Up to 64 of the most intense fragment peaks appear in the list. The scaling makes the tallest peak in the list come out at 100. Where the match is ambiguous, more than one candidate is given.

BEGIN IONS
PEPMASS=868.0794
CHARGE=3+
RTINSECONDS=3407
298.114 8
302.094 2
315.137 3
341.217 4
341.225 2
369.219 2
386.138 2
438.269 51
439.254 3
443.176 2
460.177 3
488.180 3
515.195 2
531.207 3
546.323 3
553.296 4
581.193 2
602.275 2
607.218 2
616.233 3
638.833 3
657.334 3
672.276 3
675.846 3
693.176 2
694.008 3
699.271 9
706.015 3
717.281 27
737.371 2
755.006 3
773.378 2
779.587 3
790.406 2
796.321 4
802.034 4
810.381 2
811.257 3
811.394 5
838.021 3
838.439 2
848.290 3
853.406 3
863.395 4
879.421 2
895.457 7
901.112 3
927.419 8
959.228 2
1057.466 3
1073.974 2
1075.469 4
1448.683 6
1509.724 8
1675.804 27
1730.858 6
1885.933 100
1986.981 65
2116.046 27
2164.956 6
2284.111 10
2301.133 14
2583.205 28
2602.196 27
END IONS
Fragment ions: 341.217 [y3 +PPK] | 438.269 [y4 +P] | 553.296 [y5 +D] | 810.381 [y7 +PC[+57.0215]] | 1675.804 [y15] | 1885.933 [y17 +PL] | 1986.981 [y18 +T] | 2301.133 [y20 +WQ] | 302.094 [b3 +DGE] | 488.180 [b4 +W] | 616.233 [b5 +Q] | 717.281 [b6 +T] | 927.419 [b8 +PL] | 2164.956 [b19] | 2284.111 [y20-NH3] | 699.271 [b6-H2O] | 796.321 [b7-H2O] | 1073.974 [b19-H2O++] | 460.177 [a4] | 2602.196 [precursor]
Hits: {"DGEWQTPLPAC[+57.0215]RPQGVPC[+57.0215]DPPPK": 0.90}
Molecular formula: C113H172N32O35S2; Share of listed intensity explained: 66%; Cleavages seen: 9 of 22; Order not shown by the fragments: D1-E3, P7-L8, P9-V16, P17-C18, P21-K23

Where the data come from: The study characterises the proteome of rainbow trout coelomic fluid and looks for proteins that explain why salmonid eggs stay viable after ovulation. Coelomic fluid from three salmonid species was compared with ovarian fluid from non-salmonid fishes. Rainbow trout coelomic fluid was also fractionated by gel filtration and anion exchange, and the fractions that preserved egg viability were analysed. Protease used: trypsin. The measurements were made on timsTOF Pro.